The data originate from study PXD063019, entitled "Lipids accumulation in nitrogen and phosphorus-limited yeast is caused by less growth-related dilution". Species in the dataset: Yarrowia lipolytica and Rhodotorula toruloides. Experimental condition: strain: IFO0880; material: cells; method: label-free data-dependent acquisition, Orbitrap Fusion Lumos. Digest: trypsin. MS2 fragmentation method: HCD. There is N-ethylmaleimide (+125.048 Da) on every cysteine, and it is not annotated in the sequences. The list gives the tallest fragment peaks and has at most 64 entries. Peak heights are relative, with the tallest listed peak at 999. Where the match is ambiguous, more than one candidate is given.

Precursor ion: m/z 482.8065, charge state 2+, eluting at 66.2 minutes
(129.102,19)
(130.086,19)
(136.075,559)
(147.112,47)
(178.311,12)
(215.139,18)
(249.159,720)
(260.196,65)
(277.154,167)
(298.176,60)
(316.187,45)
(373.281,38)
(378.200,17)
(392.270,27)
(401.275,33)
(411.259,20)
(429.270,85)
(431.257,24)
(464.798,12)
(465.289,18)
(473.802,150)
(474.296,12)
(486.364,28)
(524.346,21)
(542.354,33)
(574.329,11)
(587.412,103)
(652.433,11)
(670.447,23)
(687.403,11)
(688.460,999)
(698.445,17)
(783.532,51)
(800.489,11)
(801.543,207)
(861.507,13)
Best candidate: YLTTLILK (prob. 95%)
Modifications: none; Chemical formula: C47H81N9O12; Mass error: -2.1 ppm; Matched intensity: 95%; Backbone bonds with an ion: 7 of 7; Order not fixed by the main ion series: none
Peaks accounted for:
129.102 y(1)-H2O
130.086 y(1)-NH3
136.075 Y immonium
147.112 y(1)
215.139 LT internal
249.159 a(2)
260.196 y(2)
277.154 b(2)
298.176 LTT-H2O internal
316.187 LTT internal
373.281 y(3)
378.200 b(3)
392.270 y(7)-H2O^2
401.275 y(7)^2
429.270 LTTL internal
473.802 p-H2O^2
474.296 p-NH3^2
486.364 y(4)
587.412 y(5)
670.447 y(6)-H2O
687.403 b(6)-H2O
688.460 y(6)
783.532 y(7)-H2O
800.489 b(7)-H2O
801.543 y(7)